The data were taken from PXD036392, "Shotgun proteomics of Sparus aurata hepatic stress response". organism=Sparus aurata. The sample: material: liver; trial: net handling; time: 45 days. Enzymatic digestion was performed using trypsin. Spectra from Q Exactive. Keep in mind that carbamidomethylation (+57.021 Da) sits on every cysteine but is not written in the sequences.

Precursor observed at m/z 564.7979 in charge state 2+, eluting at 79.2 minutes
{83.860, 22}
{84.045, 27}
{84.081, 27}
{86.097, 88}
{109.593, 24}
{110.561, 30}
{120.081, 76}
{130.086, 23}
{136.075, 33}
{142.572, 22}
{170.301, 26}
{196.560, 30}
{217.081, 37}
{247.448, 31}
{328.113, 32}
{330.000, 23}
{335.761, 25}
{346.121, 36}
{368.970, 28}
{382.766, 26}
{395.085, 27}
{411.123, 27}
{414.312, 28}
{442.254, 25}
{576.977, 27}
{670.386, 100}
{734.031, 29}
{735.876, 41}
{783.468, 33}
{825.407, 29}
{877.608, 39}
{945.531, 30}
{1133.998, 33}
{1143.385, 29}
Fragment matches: 670.386 = y6, 783.468 = y7 +L, 346.121 = b3 +DET, 328.113 = b3-H2O, 217.081 = a2, 84.045 = Imm-E-H2O, 86.097 = Imm-L/I
Sequence: DETLPELGVR
Probability: 0.60
Could also be: n/a